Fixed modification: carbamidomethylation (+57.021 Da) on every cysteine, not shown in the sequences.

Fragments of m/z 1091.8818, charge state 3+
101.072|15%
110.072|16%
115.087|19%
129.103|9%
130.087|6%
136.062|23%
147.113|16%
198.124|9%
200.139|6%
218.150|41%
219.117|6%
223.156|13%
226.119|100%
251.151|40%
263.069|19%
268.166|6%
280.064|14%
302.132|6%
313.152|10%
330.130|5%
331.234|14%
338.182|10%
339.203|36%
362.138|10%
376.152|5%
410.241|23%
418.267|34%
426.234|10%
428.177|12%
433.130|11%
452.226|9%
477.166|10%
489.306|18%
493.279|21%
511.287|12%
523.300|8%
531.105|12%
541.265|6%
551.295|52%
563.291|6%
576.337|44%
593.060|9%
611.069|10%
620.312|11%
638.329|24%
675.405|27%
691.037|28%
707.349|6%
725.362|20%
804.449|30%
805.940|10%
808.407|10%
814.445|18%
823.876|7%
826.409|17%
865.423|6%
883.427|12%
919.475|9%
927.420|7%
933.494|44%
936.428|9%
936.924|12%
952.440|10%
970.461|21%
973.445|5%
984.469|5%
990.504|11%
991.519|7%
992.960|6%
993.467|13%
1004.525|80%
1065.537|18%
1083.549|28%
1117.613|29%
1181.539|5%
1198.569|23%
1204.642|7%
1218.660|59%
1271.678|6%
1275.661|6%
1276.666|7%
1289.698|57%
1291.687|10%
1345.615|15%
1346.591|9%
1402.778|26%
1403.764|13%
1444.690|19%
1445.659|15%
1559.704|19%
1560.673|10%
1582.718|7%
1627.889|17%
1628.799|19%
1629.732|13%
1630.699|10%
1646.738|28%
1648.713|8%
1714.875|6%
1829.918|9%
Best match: no reliable match
Neutral mass: 3272.624 Da

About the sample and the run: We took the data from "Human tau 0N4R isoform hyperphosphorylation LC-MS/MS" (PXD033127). Origin (species): Homo sapiens. Sample conditions: material: recombinant tau 0N4R protein; genotype: wild type tau; treatment: PKA then GSK-3beta phosphorylation. Digestion enzyme: trypsin. The instrument was Q Exactive.